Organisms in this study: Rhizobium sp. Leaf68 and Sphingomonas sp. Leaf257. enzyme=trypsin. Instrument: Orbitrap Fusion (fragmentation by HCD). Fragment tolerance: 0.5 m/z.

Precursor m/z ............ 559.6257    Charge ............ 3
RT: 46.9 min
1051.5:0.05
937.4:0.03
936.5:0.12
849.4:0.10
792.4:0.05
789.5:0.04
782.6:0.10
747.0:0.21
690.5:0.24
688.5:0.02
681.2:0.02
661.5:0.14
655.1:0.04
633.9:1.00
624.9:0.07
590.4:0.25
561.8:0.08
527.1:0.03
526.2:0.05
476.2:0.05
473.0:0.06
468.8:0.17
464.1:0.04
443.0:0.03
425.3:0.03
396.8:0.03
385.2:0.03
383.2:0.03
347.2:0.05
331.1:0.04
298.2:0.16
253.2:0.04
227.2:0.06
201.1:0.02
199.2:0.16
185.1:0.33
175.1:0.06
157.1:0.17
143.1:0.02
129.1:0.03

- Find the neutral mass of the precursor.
  1675.855 Da, i.e. (m/z − 1.00728) × 3.

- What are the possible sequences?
  * IALISGADSGMGKETAR, probability 99%

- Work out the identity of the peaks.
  {"a2+ or y1-H2O+": 157.1, "y1+": 175.1, "b2+": 185.1, "b3+": 298.2, "y3+": 347.2, "y7++": 396.8, "y8++": 425.3, "y9++": 468.8, "y4+": 476.2, "y10++": 526.2, "y11++": 561.8, "y12++": 590.4, "y13-H2O++": 624.9, "y13++": 633.9, "y6+": 661.5, "y14++": 690.5, "y15++": 747.0, "y16++": 782.6, "y7+": 792.4, "y8+": 849.4, "y9+": 936.5, "y9+ isotope": 937.4, "y10+": 1051.5}

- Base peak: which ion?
  The ion y13++ accounts for m/z 633.9: the last 13 residues (SGADSGMGKETAR), charge 2+.